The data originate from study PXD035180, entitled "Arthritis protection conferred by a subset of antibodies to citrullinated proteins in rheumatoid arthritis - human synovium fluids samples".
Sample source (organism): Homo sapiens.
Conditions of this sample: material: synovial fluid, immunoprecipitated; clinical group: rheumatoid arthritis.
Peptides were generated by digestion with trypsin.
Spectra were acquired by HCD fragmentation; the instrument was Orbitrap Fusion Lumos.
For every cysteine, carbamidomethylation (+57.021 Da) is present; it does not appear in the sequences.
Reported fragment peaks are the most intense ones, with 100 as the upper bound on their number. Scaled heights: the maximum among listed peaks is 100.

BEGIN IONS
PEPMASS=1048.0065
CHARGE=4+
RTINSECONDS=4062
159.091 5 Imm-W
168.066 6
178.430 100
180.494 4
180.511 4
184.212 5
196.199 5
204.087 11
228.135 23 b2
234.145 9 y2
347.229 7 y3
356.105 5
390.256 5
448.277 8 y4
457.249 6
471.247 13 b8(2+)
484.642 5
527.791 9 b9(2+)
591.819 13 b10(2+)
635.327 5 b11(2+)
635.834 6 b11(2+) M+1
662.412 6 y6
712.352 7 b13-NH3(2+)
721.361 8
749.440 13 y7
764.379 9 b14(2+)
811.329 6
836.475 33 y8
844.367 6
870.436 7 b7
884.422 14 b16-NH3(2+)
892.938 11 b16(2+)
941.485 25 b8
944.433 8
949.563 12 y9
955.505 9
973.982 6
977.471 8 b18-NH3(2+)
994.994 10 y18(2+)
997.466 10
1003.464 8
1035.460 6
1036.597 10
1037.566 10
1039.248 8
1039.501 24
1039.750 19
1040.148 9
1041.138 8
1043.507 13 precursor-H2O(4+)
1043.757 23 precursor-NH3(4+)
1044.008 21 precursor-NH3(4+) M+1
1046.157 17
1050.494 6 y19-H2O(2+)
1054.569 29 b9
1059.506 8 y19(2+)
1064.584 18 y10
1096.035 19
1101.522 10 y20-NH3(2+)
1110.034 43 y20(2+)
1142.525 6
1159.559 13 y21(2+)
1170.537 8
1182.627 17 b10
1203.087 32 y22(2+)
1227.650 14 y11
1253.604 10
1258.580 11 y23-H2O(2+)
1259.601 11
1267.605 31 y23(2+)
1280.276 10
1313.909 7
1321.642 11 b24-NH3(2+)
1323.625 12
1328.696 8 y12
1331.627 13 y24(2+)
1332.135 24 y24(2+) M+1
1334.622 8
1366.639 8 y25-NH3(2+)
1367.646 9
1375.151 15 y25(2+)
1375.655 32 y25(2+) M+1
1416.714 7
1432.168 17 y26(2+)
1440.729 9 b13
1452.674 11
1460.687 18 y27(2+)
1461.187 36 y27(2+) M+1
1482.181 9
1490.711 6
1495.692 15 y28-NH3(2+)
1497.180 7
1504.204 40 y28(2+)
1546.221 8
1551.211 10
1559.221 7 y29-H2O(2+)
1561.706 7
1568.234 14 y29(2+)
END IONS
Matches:
- VQWKVDNALQSGNSQESVTEQDSKDSTYS[Formyl]LSSTLTLSK | 85%
Mods: formylation on S29 | Theoretical neutral mass: 4187.9982 Da | Backbone bonds with an ion: 25 of 37